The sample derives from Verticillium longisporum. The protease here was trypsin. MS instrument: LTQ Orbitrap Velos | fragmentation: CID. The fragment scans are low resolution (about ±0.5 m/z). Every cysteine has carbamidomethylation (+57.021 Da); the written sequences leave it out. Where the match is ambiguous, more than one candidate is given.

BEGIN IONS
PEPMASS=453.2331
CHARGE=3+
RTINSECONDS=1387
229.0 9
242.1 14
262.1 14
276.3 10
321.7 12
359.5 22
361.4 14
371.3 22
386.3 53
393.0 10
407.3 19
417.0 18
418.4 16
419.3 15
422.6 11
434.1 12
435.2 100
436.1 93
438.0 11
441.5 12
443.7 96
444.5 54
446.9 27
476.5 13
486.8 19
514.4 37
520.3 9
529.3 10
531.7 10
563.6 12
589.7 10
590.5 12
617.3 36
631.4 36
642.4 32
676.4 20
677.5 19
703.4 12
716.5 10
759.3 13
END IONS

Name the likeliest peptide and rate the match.
1. VEAPGYVQQPGGR | 99%

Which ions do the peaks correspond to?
{"y(4)": 386.3, "y(5)": 514.4, "y(6)": 642.4, "y(6)++": 321.7, "y(7)++": 371.3, "b(2)": 229.0, "b(6)": 617.3, "b(7)": 716.5, "b(9)++": 486.8}